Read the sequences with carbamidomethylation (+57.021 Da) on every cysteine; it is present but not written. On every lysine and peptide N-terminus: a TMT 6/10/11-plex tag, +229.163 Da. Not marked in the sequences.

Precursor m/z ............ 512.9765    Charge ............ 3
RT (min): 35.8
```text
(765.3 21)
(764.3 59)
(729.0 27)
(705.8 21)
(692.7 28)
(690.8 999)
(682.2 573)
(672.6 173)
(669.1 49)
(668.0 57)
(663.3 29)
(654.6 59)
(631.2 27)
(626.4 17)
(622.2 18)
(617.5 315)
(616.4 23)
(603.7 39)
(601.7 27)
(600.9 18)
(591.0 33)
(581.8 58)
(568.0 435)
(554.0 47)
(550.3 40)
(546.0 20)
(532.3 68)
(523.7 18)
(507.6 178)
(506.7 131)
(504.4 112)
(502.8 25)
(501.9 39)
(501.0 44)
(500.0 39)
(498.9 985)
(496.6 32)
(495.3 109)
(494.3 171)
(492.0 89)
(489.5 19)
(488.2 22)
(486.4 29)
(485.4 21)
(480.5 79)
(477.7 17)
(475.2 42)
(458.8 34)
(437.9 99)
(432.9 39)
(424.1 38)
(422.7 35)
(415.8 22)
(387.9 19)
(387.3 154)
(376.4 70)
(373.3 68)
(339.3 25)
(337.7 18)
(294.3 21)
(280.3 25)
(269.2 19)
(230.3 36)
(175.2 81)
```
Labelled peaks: 175.2: y1; 550.3: y4; 663.3: y5; 764.3: y6; 387.3: b3 2+; 437.9: b4 2+; 494.3: b5 2+; 568.0: b6 2+; 617.5: b7 2+; 682.2: b8 2+; 616.4: a2; 765.3: y6 isotope
Putative IDs:
* KGETIFVER (prob. 99%)
Molecular formula: C64[13C]8H119N15[15N]2O19 | Calculated monoisotopic mass: 1535.9077 Da | Species: Homo sapiens | Precursor neutral mass: 1535.908 Da

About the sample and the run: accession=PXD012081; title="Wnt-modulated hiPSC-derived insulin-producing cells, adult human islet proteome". In terms of species, the sample is from Homo sapiens. Experimental condition: run type: fraction series; material: hiPSC-derived pancreatic endocrine cells and adult pancreatic islets (mixed in TMT pool); extract: basic pH reversed-phase peptide fraction. The sample was digested using trypsin. Instrument used: Orbitrap Fusion. Fragmentation used: CID. Fragment tolerance: 0.5 m/z.